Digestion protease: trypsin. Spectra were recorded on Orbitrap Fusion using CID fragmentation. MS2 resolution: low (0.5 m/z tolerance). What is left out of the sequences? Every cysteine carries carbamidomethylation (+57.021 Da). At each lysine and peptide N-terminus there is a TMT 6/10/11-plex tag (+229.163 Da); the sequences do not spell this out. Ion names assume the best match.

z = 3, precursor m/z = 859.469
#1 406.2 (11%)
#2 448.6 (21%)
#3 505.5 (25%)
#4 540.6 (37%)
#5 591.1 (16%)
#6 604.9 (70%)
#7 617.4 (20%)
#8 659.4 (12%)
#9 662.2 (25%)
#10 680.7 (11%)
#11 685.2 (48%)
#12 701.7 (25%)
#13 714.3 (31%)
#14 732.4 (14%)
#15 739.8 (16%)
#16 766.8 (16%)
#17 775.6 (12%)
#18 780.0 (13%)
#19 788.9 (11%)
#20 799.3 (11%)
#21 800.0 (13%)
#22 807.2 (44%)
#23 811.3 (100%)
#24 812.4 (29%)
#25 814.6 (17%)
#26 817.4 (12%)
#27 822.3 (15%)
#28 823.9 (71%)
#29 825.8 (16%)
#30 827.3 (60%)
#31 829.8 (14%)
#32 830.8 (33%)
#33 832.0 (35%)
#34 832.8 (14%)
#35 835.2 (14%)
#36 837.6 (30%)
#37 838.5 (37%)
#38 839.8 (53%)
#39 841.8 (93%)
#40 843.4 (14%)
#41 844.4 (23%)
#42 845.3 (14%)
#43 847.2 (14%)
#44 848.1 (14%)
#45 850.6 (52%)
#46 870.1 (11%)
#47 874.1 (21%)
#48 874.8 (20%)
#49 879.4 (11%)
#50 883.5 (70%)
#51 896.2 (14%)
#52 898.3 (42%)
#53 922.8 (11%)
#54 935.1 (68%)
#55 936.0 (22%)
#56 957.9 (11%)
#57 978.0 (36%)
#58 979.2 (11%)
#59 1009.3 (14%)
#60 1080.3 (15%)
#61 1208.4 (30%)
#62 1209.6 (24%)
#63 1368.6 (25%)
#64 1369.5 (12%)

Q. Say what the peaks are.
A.
m/z 714.3: y5
m/z 811.3: y6
m/z 406.2: y6++
m/z 898.3: y7
m/z 1368.6: y12
m/z 685.2: y12++
m/z 957.9: y17++
m/z 591.1: b3
m/z 662.2: b4
m/z 448.6: b6++
m/z 540.6: b8++
m/z 1208.4: b9
m/z 604.9: b9++
m/z 732.4: b12++
m/z 839.8: b14++
m/z 883.5: b15++
m/z 766.8: b13-H2O++
m/z 830.8: b14-H2O++
m/z 922.8: b16-H2O++
m/z 812.4: y6 13C
m/z 1209.6: b9 13C
m/z 1369.5: y12 13C

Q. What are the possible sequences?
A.
1. DFVAPHLAQPTGSQSPPPGSK (0.99)

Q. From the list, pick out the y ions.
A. y5, y6, y7, y12 and y17.

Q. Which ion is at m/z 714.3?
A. That peak, m/z 714.3, is y5: the last 5 residues (PPGSK), charge 1+.

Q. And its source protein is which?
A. FAST kinase domain-containing protein 4 (TBRG4, Q969Z0), residues 539 to 559.